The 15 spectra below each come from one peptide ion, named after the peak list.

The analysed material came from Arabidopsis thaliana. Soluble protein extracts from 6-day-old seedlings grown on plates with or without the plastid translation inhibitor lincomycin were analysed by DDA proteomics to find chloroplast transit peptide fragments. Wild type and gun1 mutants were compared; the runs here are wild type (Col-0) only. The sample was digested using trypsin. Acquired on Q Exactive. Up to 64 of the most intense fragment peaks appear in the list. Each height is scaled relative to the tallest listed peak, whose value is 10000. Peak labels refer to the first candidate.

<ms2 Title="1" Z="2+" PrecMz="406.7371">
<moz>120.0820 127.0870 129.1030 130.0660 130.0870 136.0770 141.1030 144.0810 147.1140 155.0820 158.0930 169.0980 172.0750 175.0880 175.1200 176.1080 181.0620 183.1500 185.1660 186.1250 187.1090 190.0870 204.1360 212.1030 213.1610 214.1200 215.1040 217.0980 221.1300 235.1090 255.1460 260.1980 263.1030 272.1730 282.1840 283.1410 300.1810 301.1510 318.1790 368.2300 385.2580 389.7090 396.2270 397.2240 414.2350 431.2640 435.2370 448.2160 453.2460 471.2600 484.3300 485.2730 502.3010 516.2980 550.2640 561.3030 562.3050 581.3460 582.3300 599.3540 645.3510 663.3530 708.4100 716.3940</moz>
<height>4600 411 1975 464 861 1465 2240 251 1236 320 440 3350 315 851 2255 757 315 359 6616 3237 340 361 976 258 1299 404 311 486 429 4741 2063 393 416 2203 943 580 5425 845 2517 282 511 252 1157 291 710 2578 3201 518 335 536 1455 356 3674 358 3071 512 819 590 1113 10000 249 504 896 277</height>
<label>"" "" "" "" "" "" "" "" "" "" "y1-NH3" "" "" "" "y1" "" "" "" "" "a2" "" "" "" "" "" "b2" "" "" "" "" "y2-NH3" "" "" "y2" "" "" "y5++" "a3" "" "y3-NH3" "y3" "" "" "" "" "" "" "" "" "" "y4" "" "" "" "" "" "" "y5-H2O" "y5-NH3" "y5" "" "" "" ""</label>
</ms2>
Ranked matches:
1) NVDVIPR (confidence 0.99)
Precursor mass error: +5.5 ppm; Explained intensity: 34%; Cleavages seen: 5 of 6; Measured neutral mass: 811.460 Da

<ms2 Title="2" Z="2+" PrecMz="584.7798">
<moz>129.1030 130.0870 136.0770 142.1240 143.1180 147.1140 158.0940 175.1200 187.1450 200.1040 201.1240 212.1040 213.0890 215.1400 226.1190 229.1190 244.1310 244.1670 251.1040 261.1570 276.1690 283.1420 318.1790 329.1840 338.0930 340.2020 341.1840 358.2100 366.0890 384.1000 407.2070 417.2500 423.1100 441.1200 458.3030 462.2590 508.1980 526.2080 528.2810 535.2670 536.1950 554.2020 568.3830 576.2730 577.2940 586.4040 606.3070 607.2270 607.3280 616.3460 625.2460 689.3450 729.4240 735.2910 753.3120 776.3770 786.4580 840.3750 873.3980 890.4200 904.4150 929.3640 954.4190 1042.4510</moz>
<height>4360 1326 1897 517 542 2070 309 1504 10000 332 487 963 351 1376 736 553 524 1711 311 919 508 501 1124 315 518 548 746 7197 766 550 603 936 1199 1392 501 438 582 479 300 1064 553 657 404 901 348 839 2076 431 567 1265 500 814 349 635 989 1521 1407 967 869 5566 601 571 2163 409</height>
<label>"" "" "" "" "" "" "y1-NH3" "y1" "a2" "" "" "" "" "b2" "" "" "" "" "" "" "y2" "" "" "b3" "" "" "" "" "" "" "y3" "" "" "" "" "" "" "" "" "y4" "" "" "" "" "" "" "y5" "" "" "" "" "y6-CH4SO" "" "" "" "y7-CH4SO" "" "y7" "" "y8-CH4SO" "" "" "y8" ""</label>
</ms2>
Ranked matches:
1) TINSM[+15.9949]AQMTR (confidence 0.99)
Precursor mass error: +6.3 ppm; Explained intensity: 38%; Cleavages seen: 7 of 9; Measured neutral mass: 1167.545 Da

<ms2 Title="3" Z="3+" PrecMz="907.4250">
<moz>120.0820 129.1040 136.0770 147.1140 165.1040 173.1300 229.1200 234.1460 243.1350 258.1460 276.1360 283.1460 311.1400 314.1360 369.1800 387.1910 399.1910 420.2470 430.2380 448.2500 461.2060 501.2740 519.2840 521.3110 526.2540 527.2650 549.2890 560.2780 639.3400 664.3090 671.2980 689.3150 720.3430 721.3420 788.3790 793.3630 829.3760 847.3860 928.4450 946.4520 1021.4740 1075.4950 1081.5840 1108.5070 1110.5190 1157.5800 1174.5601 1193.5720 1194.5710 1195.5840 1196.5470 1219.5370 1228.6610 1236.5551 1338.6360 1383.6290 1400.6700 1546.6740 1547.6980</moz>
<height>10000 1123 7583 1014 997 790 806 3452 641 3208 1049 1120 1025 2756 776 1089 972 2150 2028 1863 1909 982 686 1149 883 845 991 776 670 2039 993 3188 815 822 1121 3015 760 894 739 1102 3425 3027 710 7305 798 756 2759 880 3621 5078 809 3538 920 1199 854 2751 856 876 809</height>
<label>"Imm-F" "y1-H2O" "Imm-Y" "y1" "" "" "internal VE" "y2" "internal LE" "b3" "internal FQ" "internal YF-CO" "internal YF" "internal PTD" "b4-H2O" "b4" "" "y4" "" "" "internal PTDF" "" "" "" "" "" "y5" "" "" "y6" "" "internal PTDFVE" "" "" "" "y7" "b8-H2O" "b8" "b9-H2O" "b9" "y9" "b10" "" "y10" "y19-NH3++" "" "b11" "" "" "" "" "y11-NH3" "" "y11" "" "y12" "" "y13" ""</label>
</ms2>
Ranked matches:
1) SGLEPTDFVEVYFQSLDEDESVSK (confidence 0.99)
Precursor mass error: +5.3 ppm; Explained intensity: 71%; Cleavages seen: 16 of 23; Measured neutral mass: 2719.253 Da

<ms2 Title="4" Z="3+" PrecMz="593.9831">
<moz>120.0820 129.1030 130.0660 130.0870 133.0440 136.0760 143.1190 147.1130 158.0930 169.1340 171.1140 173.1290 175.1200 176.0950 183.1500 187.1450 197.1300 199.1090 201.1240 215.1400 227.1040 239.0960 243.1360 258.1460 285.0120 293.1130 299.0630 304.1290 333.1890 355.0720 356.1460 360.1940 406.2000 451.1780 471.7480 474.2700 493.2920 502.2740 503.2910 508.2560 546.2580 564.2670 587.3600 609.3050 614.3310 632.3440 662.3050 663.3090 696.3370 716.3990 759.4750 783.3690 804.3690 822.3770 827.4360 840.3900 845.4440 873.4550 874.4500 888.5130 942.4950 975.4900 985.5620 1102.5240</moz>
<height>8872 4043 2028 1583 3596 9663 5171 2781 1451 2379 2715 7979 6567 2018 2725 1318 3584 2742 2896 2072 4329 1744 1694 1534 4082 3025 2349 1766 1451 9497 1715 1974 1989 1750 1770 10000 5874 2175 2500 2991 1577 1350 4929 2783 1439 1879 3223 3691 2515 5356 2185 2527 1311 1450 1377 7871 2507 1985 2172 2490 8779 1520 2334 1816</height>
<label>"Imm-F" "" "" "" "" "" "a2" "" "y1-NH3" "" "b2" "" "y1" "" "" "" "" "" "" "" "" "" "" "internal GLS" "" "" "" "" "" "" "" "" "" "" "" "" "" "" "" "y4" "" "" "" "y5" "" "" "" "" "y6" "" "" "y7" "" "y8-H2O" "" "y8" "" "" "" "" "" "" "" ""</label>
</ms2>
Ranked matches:
1) GLQTLGLSGLGSSTGFER (confidence 0.90)
Precursor mass error: +6.3 ppm; Explained intensity: 22%; Cleavages seen: 7 of 17; Measured neutral mass: 1778.927 Da

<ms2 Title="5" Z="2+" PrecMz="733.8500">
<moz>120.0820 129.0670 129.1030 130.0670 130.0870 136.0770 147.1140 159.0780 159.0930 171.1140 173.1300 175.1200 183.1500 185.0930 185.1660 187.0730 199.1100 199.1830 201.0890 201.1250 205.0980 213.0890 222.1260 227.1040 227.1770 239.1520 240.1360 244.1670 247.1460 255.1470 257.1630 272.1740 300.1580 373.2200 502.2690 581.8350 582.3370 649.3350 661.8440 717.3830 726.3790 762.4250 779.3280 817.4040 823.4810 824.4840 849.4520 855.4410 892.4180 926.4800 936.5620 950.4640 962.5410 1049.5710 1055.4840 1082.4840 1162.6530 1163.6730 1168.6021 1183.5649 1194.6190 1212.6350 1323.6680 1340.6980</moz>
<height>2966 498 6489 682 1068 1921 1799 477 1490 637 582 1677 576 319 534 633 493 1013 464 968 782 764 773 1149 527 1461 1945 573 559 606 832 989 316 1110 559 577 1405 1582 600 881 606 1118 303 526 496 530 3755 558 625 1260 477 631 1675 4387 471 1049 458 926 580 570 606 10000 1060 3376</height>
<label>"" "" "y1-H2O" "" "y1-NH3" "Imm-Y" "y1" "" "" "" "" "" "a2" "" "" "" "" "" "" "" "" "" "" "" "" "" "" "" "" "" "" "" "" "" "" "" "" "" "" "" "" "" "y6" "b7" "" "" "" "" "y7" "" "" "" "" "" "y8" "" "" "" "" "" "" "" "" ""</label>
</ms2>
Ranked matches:
1) LPSNYIEDIC[+57.0215]DK (confidence 0.90)
Precursor mass error: +6.5 ppm; Explained intensity: 17%; Cleavages seen: 5 of 11; Measured neutral mass: 1465.685 Da

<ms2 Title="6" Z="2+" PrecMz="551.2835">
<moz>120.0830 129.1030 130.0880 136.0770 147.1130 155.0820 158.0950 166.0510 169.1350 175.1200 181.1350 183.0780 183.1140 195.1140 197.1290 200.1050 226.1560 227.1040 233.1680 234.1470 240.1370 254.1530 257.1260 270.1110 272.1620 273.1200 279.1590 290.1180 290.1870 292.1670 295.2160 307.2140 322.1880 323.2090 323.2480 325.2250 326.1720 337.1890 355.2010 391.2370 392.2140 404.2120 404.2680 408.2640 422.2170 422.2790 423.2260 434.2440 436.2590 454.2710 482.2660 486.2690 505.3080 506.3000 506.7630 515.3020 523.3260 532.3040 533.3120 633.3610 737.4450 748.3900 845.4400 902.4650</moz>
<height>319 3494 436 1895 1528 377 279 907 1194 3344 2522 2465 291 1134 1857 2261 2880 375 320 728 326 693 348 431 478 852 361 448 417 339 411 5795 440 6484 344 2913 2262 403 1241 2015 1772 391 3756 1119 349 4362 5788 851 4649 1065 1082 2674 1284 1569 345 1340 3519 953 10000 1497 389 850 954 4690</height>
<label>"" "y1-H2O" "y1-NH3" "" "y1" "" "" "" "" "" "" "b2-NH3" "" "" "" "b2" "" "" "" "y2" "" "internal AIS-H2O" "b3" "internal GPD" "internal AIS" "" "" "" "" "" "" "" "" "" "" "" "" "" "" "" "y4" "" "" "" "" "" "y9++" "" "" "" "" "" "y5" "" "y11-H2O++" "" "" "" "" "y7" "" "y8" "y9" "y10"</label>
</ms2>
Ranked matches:
1) AQGPDGAISASK (confidence 0.99)
Precursor mass error: +5.7 ppm; Explained intensity: 27%; Cleavages seen: 8 of 11; Measured neutral mass: 1100.552 Da

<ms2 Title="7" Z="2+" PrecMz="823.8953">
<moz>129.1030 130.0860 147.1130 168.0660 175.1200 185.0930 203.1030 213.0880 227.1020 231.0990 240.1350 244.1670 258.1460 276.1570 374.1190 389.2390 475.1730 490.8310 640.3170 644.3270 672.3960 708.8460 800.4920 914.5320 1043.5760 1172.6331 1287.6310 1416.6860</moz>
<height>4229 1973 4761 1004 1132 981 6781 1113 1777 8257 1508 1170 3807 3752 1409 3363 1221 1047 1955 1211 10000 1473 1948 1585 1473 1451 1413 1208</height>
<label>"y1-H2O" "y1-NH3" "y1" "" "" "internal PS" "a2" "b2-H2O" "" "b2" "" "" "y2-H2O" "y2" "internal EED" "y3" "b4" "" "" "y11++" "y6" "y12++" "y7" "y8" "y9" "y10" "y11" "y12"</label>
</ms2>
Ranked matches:
1) TEEDEENKPSVIEK (confidence 0.99)
Precursor mass error: +4.7 ppm; Explained intensity: 87%; Cleavages seen: 10 of 13; Measured neutral mass: 1645.776 Da

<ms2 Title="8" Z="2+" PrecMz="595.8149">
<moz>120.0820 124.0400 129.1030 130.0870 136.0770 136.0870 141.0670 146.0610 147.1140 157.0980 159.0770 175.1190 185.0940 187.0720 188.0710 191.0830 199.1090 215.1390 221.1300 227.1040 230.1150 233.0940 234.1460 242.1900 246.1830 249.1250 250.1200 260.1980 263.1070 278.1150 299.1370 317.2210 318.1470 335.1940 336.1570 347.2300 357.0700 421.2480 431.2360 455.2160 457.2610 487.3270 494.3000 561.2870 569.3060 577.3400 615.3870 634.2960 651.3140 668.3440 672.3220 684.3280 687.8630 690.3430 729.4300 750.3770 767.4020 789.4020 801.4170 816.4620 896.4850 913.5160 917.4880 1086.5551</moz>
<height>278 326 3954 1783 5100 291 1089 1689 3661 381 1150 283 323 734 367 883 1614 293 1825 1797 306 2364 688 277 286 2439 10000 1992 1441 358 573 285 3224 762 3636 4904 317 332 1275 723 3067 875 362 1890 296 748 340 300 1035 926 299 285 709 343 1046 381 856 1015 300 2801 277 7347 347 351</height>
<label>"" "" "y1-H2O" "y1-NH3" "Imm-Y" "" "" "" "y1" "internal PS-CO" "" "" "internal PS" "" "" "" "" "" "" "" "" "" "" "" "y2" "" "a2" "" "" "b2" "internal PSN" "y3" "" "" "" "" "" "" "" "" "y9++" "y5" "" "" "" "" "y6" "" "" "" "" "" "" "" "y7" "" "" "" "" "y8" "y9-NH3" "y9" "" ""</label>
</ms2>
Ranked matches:
1) NYPSNQGLAVK (confidence 0.99)
Precursor mass error: +5.1 ppm; Explained intensity: 47%; Cleavages seen: 8 of 10; Measured neutral mass: 1189.615 Da

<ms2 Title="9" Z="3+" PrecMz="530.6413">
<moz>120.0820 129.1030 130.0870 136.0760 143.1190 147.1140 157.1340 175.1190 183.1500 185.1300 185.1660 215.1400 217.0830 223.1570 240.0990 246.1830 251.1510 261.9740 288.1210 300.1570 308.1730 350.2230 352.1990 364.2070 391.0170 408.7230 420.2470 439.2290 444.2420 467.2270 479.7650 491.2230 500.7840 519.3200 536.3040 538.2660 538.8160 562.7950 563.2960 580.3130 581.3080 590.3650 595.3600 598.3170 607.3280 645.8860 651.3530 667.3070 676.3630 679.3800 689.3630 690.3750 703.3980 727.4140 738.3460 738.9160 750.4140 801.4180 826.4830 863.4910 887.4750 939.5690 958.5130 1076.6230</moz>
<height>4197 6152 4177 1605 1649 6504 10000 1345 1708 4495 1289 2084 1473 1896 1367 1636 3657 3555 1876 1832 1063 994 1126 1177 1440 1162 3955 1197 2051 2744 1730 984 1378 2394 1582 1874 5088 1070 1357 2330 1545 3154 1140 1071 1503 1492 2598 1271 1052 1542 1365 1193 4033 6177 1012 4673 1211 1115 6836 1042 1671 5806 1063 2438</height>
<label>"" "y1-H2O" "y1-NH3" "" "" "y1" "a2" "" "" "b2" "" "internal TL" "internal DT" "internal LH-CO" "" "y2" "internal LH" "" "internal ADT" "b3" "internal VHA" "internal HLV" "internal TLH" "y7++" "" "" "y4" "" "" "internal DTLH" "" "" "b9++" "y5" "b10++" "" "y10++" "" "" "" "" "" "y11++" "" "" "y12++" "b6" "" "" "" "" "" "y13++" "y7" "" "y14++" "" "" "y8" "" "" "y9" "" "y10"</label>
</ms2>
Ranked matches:
1) LADTLHLVHAVSSVK (confidence 0.99)
Precursor mass error: +5.3 ppm; Explained intensity: 66%; Cleavages seen: 13 of 14; Species: Arabidopsis thaliana; Measured neutral mass: 1588.902 Da

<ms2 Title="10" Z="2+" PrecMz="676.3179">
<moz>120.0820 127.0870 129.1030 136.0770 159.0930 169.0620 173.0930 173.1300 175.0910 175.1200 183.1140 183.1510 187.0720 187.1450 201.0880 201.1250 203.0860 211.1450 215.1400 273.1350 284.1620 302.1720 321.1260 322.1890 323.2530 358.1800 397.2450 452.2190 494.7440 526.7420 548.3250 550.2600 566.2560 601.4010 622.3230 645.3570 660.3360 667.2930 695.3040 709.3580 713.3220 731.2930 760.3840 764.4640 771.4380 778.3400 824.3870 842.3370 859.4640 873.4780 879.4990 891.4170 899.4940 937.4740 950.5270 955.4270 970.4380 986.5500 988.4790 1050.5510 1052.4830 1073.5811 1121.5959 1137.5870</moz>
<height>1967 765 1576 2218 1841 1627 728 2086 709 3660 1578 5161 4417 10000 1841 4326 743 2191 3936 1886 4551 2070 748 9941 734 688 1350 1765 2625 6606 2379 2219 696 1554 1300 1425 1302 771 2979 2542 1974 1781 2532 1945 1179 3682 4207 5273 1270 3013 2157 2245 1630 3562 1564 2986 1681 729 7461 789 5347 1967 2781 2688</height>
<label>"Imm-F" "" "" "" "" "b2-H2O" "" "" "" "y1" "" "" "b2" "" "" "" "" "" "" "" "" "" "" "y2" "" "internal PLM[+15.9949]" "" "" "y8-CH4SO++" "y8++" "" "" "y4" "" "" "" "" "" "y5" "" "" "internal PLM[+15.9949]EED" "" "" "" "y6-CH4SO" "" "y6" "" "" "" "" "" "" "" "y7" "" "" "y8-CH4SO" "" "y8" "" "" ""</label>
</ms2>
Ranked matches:
1) EGLPLM[+15.9949]EEDFR (confidence 0.99)
Precursor mass error: +6.4 ppm; Explained intensity: 37%; Cleavages seen: 8 of 10; Measured neutral mass: 1350.621 Da

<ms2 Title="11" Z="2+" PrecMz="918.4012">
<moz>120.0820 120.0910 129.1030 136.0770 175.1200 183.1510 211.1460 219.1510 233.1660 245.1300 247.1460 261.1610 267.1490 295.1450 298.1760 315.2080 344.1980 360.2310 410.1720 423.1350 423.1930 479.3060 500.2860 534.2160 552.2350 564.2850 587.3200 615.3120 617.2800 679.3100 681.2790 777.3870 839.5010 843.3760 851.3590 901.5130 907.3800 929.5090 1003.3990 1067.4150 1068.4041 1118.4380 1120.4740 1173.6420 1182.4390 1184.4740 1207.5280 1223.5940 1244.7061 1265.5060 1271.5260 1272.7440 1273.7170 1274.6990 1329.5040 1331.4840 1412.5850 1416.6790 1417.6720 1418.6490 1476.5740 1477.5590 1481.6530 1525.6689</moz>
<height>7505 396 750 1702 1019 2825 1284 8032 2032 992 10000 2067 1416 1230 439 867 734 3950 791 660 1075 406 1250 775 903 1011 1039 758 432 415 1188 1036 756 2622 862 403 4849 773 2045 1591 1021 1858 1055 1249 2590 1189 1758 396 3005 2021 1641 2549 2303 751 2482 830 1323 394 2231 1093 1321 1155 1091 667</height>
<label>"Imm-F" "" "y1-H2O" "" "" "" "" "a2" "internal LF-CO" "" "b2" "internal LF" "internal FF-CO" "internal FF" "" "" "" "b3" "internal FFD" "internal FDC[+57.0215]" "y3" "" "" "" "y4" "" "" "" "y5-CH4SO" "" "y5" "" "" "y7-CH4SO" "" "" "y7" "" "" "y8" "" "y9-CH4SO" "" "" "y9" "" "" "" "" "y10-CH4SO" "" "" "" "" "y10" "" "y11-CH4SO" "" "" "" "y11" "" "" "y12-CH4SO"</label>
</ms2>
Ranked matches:
1) FVLFFDC[+57.0215]PEEEM[+15.9949]EK (confidence 0.99)
Precursor mass error: +4.6 ppm; Explained intensity: 58%; Cleavages seen: 9 of 13; Measured neutral mass: 1834.788 Da

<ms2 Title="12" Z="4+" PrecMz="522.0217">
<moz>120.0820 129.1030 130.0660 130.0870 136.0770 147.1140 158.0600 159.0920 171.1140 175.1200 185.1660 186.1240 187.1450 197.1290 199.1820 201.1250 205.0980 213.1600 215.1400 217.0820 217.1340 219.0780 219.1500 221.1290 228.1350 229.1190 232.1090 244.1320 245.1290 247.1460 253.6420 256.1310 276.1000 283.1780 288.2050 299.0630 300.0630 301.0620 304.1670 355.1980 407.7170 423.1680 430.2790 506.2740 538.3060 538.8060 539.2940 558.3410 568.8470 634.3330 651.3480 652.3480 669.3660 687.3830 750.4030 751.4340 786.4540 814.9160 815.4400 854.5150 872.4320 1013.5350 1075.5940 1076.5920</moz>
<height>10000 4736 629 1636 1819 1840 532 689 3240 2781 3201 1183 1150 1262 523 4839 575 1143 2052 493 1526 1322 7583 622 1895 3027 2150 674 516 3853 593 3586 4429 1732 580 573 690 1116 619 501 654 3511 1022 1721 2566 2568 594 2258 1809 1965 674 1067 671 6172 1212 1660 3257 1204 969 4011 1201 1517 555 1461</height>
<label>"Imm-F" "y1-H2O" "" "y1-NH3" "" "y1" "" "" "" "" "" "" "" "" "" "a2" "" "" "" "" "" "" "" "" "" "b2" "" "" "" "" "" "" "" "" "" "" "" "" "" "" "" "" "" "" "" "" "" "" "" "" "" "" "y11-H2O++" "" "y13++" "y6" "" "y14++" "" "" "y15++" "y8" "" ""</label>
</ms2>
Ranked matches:
1) VELDEGSVDKFDTSFLRK (confidence 0.90)
Precursor mass error: +7.2 ppm; Explained intensity: 27%; Cleavages seen: 7 of 17; Species: Arabidopsis thaliana; Measured neutral mass: 2084.058 Da

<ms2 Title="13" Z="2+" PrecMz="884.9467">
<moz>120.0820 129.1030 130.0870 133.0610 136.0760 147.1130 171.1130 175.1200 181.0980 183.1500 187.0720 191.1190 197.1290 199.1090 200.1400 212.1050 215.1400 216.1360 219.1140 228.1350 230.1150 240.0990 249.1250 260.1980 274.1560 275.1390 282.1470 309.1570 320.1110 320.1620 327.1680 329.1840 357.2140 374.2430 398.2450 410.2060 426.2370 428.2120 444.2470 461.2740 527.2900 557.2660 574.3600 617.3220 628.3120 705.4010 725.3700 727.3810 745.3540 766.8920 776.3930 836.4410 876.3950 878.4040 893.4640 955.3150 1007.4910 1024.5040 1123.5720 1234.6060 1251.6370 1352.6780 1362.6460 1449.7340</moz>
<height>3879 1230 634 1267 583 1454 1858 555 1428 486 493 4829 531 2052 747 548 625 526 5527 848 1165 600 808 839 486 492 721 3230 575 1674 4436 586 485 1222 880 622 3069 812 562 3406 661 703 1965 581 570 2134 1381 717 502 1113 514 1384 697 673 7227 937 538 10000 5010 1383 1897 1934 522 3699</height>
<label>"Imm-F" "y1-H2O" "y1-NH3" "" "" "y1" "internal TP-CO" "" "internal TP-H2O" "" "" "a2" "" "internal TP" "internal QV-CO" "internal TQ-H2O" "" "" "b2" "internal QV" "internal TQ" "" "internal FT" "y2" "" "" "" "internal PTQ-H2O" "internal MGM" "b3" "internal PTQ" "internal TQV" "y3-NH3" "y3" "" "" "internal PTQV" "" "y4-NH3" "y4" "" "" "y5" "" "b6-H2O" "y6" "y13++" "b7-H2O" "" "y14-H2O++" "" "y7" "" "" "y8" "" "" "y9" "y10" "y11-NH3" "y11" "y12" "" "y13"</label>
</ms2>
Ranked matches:
1) AFTPTQVMGMMLSNLK (confidence 0.99)
Precursor mass error: +3.8 ppm; Explained intensity: 85%; Cleavages seen: 14 of 15; Measured neutral mass: 1767.879 Da

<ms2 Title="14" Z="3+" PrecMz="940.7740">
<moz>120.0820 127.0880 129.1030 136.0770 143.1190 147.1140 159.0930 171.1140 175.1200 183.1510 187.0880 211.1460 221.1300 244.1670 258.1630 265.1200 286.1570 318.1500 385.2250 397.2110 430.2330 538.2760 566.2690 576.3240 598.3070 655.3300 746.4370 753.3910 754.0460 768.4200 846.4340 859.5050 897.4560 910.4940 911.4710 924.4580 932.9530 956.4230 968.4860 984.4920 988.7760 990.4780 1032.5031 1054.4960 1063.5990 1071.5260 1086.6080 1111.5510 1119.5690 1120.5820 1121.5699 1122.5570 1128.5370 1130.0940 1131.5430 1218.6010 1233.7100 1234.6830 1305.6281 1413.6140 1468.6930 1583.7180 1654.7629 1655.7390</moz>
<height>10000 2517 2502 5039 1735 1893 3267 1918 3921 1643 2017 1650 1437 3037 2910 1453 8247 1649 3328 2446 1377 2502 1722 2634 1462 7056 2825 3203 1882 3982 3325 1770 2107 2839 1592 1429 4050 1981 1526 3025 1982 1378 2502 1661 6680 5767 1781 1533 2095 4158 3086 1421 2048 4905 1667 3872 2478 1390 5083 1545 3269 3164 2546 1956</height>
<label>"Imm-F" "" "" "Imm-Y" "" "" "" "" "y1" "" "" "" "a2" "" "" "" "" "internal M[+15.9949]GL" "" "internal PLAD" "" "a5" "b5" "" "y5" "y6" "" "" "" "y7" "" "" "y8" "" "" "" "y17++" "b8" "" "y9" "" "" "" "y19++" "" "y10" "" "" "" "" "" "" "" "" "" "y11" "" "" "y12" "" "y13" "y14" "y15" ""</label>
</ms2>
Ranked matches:
1) FTM[+15.9949]GLFENPLADYSFSSELGSQAHR (confidence 0.99)
Precursor mass error: +5.0 ppm; Explained intensity: 43%; Cleavages seen: 15 of 24; Measured neutral mass: 2819.300 Da

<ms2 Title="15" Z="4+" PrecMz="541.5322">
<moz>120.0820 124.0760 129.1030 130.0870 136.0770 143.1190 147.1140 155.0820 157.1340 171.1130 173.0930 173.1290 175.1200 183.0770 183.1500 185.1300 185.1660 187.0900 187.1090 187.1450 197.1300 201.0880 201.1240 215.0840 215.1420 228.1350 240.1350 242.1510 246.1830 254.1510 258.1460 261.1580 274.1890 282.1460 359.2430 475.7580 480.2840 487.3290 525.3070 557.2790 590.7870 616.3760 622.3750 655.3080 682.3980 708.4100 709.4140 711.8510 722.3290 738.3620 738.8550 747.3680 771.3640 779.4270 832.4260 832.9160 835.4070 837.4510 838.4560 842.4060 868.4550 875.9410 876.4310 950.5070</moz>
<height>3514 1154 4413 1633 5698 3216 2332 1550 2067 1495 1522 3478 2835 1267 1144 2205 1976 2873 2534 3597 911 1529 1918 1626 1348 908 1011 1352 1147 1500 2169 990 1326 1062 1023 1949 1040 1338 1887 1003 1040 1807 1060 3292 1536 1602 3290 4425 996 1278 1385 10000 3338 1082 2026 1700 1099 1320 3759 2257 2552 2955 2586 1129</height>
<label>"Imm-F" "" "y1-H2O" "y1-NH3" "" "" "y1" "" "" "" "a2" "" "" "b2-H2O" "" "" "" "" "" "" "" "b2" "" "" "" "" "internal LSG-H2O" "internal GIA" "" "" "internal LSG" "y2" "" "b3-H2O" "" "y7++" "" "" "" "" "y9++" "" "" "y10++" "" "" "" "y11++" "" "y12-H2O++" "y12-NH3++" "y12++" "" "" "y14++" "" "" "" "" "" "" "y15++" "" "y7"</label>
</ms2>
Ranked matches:
1) EAVLSGIALEDDKREEFNK (confidence 0.99)
Precursor mass error: +6.5 ppm; Explained intensity: 39%; Cleavages seen: 10 of 18; Measured neutral mass: 2162.100 Da